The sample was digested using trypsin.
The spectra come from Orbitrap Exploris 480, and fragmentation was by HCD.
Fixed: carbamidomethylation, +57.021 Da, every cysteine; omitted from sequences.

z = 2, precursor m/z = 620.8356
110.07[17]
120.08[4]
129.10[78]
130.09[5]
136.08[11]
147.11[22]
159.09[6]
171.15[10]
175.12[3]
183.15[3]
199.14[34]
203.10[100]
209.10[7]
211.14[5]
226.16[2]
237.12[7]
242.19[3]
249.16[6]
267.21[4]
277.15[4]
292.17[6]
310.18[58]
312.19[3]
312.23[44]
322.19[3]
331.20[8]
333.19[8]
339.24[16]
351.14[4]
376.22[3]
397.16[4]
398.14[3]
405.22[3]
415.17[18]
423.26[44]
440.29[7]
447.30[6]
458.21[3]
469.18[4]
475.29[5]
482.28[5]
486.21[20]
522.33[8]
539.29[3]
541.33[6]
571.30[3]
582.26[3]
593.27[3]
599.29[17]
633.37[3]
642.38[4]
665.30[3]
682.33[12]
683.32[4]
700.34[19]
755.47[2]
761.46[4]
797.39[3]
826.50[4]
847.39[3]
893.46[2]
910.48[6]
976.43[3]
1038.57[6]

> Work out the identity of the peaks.
203.10: y2 +PS; 331.20: y3 +K; 541.33: y5 +PL; 642.38: y6 +T; 755.47: y7 +I; 826.50: y8 +A; 482.28: y9++ +H; 415.17: b3 +YNH; 486.21: b4 +A; 599.29: b5 +I; 700.34: b6 +T; 797.39: b7 +P; 910.48: b8 +L; 1038.57: b9 +K; 397.16: b3-H2O; 398.14: b3-NH3; 469.18: b4-NH3; 582.26: b5-NH3; 682.33: b6-H2O; 683.32: b6-NH3; 893.46: b8-NH3; 458.21: a4; 571.30: a5; 322.19: int(HAI); 339.24: int(PLK); 440.29: int(TPLK); 110.07: imm H; 136.08: imm Y

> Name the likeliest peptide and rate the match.
YNHAITPLKPS (confident, 99%)